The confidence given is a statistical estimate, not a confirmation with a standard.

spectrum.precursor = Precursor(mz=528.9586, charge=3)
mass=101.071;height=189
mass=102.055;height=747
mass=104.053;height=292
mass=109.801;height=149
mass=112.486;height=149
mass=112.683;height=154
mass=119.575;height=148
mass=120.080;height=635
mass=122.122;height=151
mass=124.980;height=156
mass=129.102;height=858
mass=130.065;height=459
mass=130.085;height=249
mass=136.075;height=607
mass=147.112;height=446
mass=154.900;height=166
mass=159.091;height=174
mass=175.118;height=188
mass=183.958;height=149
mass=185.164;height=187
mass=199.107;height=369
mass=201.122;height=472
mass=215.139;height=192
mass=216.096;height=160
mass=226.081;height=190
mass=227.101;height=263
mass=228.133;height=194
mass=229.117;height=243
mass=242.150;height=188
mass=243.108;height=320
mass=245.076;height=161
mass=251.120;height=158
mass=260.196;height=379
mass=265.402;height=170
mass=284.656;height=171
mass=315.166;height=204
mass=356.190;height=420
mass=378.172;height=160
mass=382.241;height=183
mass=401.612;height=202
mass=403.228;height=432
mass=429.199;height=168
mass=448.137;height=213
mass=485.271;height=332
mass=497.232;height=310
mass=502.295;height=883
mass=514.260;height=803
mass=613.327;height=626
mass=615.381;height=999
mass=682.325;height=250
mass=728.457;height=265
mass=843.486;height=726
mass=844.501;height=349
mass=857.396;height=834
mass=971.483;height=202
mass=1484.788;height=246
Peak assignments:
| m/z | ion |
|---|---|
| 147.112 | y1 |
| 260.196 | y2 |
| 502.295 | y4 |
| 615.381 | y5 |
| 728.457 | y6 |
| 843.486 | y7 |
| 315.166 | b3 |
| 514.260 | b5 |
| 613.327 | b6 |
| 857.396 | b8 |
| 429.199 | b8++ |
| 129.102 | y1-H2O |
| 130.085 | y1-NH3 |
| 485.271 | y4-NH3 |
| 497.232 | b5-NH3 |
| 356.190 | internal LNQ |
| 101.071 | immonium Q |
| 102.055 | immonium E |
Peptide call: KADAQVEDLLNQLK
Match confidence: 99%
Theoretical neutral mass: 1583.8519 Da
Precursor mass error: +1.3 ppm
Explained intensity: 50%
Backbone bonds with an ion: 9 of 13
Source protein: Major antigen-like (LOC116302485, A0A6P8ILG1)
Residues whose order the peaks leave open: K1-D3, A4-Q5, N11-Q12

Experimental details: Sample species: Actinia fragacea. Experimental condition: extract: SDT buffer protein extract, trypsin digest. Digested with trypsin. Acquisition instrument: Q Exactive HF.